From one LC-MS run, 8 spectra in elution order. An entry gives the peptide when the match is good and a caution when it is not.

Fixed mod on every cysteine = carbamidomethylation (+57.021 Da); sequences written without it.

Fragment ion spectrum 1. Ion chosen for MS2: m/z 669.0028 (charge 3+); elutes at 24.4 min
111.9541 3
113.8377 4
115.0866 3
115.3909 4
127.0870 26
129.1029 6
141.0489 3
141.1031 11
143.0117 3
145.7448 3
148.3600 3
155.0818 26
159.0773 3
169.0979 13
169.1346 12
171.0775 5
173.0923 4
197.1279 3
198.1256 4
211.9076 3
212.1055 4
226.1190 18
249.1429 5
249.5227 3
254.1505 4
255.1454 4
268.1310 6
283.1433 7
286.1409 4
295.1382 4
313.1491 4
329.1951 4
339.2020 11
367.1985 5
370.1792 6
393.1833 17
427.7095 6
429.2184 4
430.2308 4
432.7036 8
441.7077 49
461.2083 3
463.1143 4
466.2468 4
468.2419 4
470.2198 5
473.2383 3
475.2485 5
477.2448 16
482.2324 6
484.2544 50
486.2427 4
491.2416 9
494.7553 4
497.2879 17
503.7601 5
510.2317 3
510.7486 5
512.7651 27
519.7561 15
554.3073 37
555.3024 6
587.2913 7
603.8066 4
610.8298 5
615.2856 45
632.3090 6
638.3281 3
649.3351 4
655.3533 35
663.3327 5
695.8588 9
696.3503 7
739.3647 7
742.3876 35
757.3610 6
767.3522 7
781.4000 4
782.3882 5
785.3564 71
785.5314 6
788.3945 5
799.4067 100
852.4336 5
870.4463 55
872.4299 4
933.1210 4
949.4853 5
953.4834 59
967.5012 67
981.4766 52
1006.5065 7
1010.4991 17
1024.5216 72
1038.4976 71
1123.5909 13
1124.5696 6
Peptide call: TGNRGEP[Oxidation]GPVGPAGSTGPAGPR
Confidence: 75%
Next best: none
Observed mass: 2003.987 Da
Peak assignments:
m/z 799.4067: y9
m/z 1024.5216: y12
m/z 1038.4976: b11
m/z 785.3564: b8
m/z 967.5012: y11
m/z 953.4834: a10
m/z 870.4463: y10
m/z 981.4766: b10
m/z 484.2544: y11++
m/z 441.7077: b9++
m/z 615.2856: b6
m/z 554.3073: y6
m/z 742.3876: y8
m/z 655.3533: y7
m/z 512.7651: y12++
m/z 155.0818: internal-GP
m/z 127.0870: internal-GP-CO
m/z 226.1190: internal-GPA
m/z 393.1833: b8++
m/z 497.2879: y5
m/z 1010.4991: a11
m/z 519.7561: b11++
m/z 1123.5909: y13
m/z 169.0979: internal-PA
m/z 169.1346: internal-PV-CO
m/z 141.1031: internal-PA-CO
m/z 491.2416: b10++
m/z 695.8588: y16++
m/z 432.7036: b9-H2O++
m/z 1006.5065: y12-H2O
m/z 283.1433: internal-GPAG
m/z 587.2913: a6
m/z 767.3522: b8-H2O
m/z 757.3610: a8
m/z 268.1310: internal-P[Oxidation]GP
m/z 482.2324: b10-H2O++
m/z 632.3090: b14++
m/z 510.7486: b11-H2O++
m/z 663.3327: p-NH3+++
m/z 367.1985: internal-P[Oxidation]GPV
m/z 610.8298: y14++
m/z 852.4336: y10-H2O
m/z 503.7601: y12-H2O++
m/z 475.2485: y11-H2O++
m/z 782.3882: y9-NH3
m/z 171.0775: internal-P[Oxidation]G
m/z 949.4853: y11-H2O
m/z 249.1429: y5++
m/z 254.1505: internal-GPV
m/z 329.1951: y3
m/z 255.1454: y2-NH3
m/z 486.2427: b5
m/z 781.4000: y9-H2O
m/z 603.8066: b13++
m/z 313.1491: internal-PAGS
m/z 429.2184: b4
m/z 159.0773: b2
m/z 638.3281: y7-NH3
m/z 197.1279: internal-PV

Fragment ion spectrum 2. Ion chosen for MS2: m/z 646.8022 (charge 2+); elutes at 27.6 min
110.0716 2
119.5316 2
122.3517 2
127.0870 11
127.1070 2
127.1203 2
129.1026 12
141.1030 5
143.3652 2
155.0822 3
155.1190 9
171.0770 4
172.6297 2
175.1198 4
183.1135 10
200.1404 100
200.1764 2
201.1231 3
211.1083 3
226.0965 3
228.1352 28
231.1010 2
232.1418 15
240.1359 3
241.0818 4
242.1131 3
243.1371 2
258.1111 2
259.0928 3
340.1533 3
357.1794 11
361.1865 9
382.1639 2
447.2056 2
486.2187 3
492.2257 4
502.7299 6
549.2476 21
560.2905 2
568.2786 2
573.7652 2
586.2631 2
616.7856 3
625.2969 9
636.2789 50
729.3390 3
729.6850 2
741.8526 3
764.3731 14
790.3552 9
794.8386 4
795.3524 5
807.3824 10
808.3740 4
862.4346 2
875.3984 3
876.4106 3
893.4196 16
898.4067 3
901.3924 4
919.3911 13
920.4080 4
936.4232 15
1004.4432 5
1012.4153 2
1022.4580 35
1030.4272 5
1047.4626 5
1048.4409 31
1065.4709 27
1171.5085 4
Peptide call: NIEEK[Carbamyl]SGMEGR
Confidence: 90%
Next best: none
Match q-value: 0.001
Observed mass: 1291.590 Da
Peak assignments:
m/z 200.1404: a2
m/z 636.2789: y6
m/z 1048.4409: y9-NH3
m/z 228.1352: b2
m/z 1065.4709: y9
m/z 549.2476: y5
m/z 232.1418: y2
m/z 936.4232: y8
m/z 919.3911: y8-NH3
m/z 357.1794: b3
m/z 807.3824: y7
m/z 361.1865: y3
m/z 790.3552: y7-NH3
m/z 1047.4626: y9-H2O
m/z 492.2257: y4
m/z 175.1198: y1
m/z 241.0818: internal-EE-H2O
m/z 211.1083: b2-NH3
m/z 259.0928: internal-EE
m/z 340.1533: b3-NH3
m/z 486.2187: b4
m/z 243.1371: internal-IE
m/z 231.1010: internal-EE-CO
m/z 447.2056: internal-K[Carbamyl]SGM

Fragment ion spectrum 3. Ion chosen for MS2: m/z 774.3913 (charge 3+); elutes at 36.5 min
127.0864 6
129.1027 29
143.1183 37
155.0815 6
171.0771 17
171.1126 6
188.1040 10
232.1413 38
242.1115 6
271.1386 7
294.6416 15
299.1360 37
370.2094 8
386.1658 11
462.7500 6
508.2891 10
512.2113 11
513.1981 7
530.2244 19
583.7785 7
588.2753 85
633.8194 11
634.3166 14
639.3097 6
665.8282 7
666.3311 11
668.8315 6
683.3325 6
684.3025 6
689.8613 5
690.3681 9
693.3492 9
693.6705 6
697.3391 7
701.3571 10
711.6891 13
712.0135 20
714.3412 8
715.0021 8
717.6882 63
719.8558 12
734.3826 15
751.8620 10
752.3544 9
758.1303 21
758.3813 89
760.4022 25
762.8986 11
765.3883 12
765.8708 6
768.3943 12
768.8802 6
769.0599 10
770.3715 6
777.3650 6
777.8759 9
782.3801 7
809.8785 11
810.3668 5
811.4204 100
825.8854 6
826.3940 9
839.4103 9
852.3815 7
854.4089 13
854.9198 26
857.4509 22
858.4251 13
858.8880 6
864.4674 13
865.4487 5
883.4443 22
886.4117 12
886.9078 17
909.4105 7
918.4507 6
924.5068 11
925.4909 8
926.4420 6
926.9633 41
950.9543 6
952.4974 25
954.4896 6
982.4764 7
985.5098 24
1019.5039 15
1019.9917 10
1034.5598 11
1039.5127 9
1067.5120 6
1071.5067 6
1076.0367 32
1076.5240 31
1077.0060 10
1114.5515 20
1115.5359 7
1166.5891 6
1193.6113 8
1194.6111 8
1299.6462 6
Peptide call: GLP[Oxidation]GQSGSPGPAGKEGAVGLP[Oxidation]GADGR
Confidence: 75%
Next best: none
Observed mass: 2320.152 Da
Peak assignments:
m/z 811.4204: y18++
m/z 758.3813: y8
m/z 588.2753: y6
m/z 717.6882: y24+++
m/z 926.9633: y21++
m/z 232.1413: y2
m/z 143.1183: a2
m/z 299.1360: internal-P[Oxidation]GQ
m/z 1076.0367: y24++
m/z 985.5098: y11
m/z 883.4443: y20++
m/z 857.4509: y9
m/z 1114.5515: y12
m/z 530.2244: internal-P[Oxidation]GQSGS
m/z 171.0771: internal-P[Oxidation]G
m/z 1019.5039: y23++
m/z 294.6416: y6++
m/z 734.3826: y16++
m/z 854.4089: b10
m/z 768.3943: p-H2O+++
m/z 762.8986: y17++
m/z 386.1658: internal-P[Oxidation]GQS
m/z 508.2891: internal-PGPAGK
m/z 701.3571: y7
m/z 982.4764: y22-NH3++
m/z 697.3391: b16++
m/z 127.0864: internal-PG-CO
m/z 918.4507: y21-NH3++
m/z 155.0815: internal-PG
m/z 668.8315: b15++
m/z 171.1126: b2
m/z 1067.5120: y24-NH3++

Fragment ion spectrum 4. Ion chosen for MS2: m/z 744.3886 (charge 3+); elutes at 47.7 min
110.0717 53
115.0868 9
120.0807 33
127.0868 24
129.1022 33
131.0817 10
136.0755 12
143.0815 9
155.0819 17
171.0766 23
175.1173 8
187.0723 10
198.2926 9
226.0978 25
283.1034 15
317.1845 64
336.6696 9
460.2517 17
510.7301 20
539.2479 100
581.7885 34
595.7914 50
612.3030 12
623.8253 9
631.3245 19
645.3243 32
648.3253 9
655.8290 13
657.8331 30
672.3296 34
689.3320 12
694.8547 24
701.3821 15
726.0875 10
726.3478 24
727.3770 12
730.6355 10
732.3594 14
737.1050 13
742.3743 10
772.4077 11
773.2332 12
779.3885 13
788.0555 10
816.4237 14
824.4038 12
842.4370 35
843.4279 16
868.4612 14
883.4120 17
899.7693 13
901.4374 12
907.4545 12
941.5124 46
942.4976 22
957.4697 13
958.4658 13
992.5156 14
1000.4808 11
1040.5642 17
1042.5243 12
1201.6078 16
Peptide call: AGFHQAAAEHGLVVVAPDTSPR selected as M+1
Confidence: 90%
Next best: none
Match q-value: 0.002
Observed mass: 2230.144 Da (M+1 peak)
Peak assignments:
m/z 539.2479: b11++
m/z 110.0717: imm. H
m/z 595.7914: b12++
m/z 941.5124: y9
m/z 842.4370: y8
m/z 672.3296: y6
m/z 120.0807: imm. F
m/z 645.3243: b13++
m/z 726.3478: y7-NH3
m/z 694.8547: b14++
m/z 510.7301: b10++
m/z 460.2517: y4
m/z 1040.5642: y10
m/z 883.4120: b9
m/z 1042.5243: y20-H2O++
m/z 115.0868: internal-AA-CO
m/z 143.0815: internal-AA
m/z 336.6696: y6++
m/z 175.1173: y1

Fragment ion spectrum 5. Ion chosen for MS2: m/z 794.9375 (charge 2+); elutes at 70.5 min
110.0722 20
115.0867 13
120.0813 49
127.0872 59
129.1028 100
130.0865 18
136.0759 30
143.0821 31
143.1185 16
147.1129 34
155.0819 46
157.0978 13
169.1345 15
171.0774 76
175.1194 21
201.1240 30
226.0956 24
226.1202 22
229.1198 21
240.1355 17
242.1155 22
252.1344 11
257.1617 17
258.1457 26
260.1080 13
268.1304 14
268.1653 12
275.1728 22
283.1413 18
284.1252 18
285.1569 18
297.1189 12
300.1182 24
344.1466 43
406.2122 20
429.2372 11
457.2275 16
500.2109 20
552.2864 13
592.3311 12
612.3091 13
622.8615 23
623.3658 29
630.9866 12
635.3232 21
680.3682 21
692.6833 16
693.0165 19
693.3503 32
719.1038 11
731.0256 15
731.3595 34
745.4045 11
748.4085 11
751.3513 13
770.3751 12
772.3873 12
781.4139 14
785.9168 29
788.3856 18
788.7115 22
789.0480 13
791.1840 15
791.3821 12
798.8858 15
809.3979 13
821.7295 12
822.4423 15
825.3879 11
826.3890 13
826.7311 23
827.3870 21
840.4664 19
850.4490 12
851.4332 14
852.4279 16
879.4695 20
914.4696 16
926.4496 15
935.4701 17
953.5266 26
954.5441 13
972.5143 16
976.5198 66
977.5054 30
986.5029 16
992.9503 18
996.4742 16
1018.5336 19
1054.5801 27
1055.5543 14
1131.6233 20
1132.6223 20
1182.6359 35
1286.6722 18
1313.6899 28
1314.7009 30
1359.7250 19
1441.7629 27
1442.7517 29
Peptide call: VEDILNRITQMQK selected as M+1
Confidence: 99%
Next best: none
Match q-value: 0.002
Observed mass: 1587.860 Da (M+1 peak)
Peak assignments:
m/z 129.1028: y1-H2O
m/z 344.1466: b3
m/z 1182.6359: b10
m/z 147.1129: y1
m/z 201.1240: a2
m/z 1314.7009: b11 isotope
m/z 785.9168: p-NH3++
m/z 623.3658: y10++ isotope
m/z 1313.6899: b11
m/z 1441.7629: b12
m/z 1054.5801: b9
m/z 258.1457: y2-NH3
m/z 953.5266: b8
m/z 622.8615: y10++
m/z 275.1728: y2
m/z 229.1198: b2
m/z 680.3682: y11++
m/z 635.3232: y5
m/z 406.2122: y3
m/z 1132.6223: y9 isotope
m/z 1131.6233: y9
m/z 840.4664: b7
m/z 1359.7250: y11
m/z 1018.5336: y8
m/z 130.0865: y1-NH3
m/z 257.1617: y2-H2O
m/z 457.2275: b4
m/z 822.4423: b7-H2O
m/z 429.2372: a4
m/z 748.4085: y6

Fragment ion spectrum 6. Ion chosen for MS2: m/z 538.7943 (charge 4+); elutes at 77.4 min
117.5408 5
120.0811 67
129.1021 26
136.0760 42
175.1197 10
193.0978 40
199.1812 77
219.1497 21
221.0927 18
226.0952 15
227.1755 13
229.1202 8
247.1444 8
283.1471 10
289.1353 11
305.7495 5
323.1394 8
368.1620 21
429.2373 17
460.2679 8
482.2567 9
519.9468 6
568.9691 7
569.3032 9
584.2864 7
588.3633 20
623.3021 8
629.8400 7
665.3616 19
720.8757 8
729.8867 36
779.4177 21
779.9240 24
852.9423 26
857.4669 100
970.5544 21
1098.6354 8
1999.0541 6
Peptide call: LIGYFVEACKLPGDKWVR selected as M+1
Confidence: 99%
Next best: none
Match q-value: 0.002
Observed mass: 2151.148 Da (M+1 peak)
Peak assignments:
m/z 857.4669: y7
m/z 199.1812: a2
m/z 120.0811: imm. F
m/z 136.0760: imm. Y
m/z 193.0978: internal-GY-CO
m/z 729.8867: y12++
m/z 779.9240: y13++ isotope
m/z 779.4177: y13++
m/z 219.1497: internal-FV-CO
m/z 368.1620: internal-GYF
m/z 970.5544: y8
m/z 588.3633: y4
m/z 665.3616: y11++
m/z 221.0927: internal-GY
m/z 429.2373: y7++
m/z 227.1755: b2
m/z 289.1353: internal-CK
m/z 175.1197: y1
m/z 569.3032: y14+++ isotope
m/z 720.8757: y12-H2O++
m/z 247.1444: internal-FV
m/z 1098.6354: y9
m/z 460.2679: y3
m/z 229.1202: internal-VE
m/z 584.2864: internal-PGDKW
m/z 568.9691: y14+++
m/z 629.8400: y10++
m/z 519.9468: y13+++

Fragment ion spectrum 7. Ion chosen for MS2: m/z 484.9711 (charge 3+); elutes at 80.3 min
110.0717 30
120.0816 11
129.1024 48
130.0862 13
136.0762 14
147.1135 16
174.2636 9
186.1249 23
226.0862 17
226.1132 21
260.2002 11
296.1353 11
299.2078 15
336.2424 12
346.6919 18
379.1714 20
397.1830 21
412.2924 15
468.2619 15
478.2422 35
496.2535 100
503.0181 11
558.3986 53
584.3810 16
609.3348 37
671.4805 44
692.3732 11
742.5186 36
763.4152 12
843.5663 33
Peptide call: HGTTVLTALGKILK selected as M+1
Confidence: 99%
Next best: none
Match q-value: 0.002
Observed mass: 1451.891 Da (M+1 peak)
Peak assignments:
m/z 496.2535: b5
m/z 558.3986: y5
m/z 129.1024: y1-H2O
m/z 671.4805: y6
m/z 609.3348: b6
m/z 742.5186: y7
m/z 478.2422: b5-H2O
m/z 843.5663: y8
m/z 110.0717: imm. H
m/z 186.1249: internal-GK
m/z 397.1830: b4
m/z 379.1714: b4-H2O
m/z 346.6919: b7-H2O++
m/z 147.1135: y1
m/z 299.2078: internal-LGK
m/z 412.2924: internal-LGKI
m/z 130.0862: y1-NH3
m/z 763.4152: b8-H2O
m/z 336.2424: y6++
m/z 692.3732: b7-H2O
m/z 296.1353: b3
m/z 260.2002: y2

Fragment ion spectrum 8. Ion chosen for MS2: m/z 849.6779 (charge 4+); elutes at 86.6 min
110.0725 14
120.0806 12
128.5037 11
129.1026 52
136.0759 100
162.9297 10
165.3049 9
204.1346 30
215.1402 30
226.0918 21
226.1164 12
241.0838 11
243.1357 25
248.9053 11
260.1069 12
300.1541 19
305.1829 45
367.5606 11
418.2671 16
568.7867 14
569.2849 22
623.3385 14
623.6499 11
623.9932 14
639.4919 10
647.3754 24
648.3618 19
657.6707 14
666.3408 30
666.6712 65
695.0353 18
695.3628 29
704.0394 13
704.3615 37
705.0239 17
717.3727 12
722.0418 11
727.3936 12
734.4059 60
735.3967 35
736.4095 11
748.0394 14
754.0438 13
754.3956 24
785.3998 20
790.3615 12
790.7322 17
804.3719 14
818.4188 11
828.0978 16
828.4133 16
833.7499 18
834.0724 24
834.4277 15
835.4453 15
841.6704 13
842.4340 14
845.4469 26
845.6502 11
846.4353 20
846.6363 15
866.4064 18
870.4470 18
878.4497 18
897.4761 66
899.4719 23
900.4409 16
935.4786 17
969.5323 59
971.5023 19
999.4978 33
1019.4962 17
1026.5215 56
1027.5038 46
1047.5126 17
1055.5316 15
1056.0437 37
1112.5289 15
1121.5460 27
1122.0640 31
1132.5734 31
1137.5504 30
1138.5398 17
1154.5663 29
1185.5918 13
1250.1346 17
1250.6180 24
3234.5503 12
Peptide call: IEGLKEDLAYLNKN[Deamidated]HEELMQEYSTQLTGK
Confidence: 50%
Next best: IEGLKEDLAYLN[Deamidated]KNHEELMQEYSTQLTGK (45%)
Positional isomers that this scan does not fully resolve.
Observed mass: 3394.682 Da
Peak assignments under the best match:
m/z 136.0759: imm. Y
m/z 897.4761: y8
m/z 666.6712: b17+++
m/z 734.4059: y7
m/z 969.5323: b9
m/z 1026.5215: y9
m/z 129.1026: y1-H2O
m/z 305.1829: y3
m/z 1056.0437: b18++
m/z 704.3615: b18+++
m/z 735.3967: b13-H2O++
m/z 999.4978: b17++
m/z 1132.5734: b10
m/z 204.1346: y2
m/z 1137.5504: y10-NH3
m/z 215.1402: a2
m/z 1154.5663: y10
m/z 1121.5460: b19++
m/z 243.1357: b2
m/z 647.3754: y6
m/z 569.2849: y10-NH3++
m/z 785.3998: b7
m/z 300.1541: b3
m/z 870.4470: b15++
m/z 833.7499: b21+++
m/z 790.7322: b20+++
m/z 1047.5126: b18-NH3++
m/z 418.2671: y4
m/z 748.0394: b19+++
m/z 568.7867: y10-H2O++
m/z 623.3385: b11++
m/z 110.0725: imm. H
m/z 1185.5918: b20++
m/z 717.3727: y7-NH3
m/z 260.1069: internal-MQ
m/z 623.6499: b16+++

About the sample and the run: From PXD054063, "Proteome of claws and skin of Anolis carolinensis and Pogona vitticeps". The study covers Anolis carolinensis and Pogona vitticeps. The study tests whether genes linked to claws (hair keratin homologs and epidermal differentiation complex genes EDYM1 and EDCCs) are expressed as proteins in lizard claws. Claws or claw-bearing toes and skin of the green anole and bearded dragon were compared by shotgun proteomics. Tissue lysed in urea/thiourea/CHAPSO/DTT at 70 °C, homogenized, reduced, alkylated, SP3 bead cleanup, trypsin/LysC digestion, SPE; nano-LC Ultimate 3000 with Orbitrap Exploris 480 and FAIMS. Experimental condition: material: back skin. The peptides result from digestion with trypsin. Fragmentation was carried out by HCD, with Orbitrap Exploris 480 as the instrument.